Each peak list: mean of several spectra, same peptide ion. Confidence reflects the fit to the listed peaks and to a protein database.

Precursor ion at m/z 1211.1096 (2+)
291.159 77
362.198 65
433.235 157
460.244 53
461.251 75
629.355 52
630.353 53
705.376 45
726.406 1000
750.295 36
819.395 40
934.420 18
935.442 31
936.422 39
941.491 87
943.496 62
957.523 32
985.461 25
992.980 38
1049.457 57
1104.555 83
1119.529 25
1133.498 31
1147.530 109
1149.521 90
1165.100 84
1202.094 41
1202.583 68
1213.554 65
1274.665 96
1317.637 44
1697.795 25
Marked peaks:
291.16	y3
362.20	y4
433.24	y5
460.24	b4
629.36	y7
726.41	y8
819.40	b7
934.42	b8
941.49	y10
1104.56	y11
1119.53	a11
1147.53	b11
1202.09	precursor-H2O++
1202.58	precursor-NH3++
1274.67	y13
1317.64	b13
Best candidate: LAFQIMDDGGVGLYSQPPVAASGK (confidence 90%)
Formula: C108H169N27O34S

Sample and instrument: The sample was prepared from Zea mays. Fragmentation method: CID.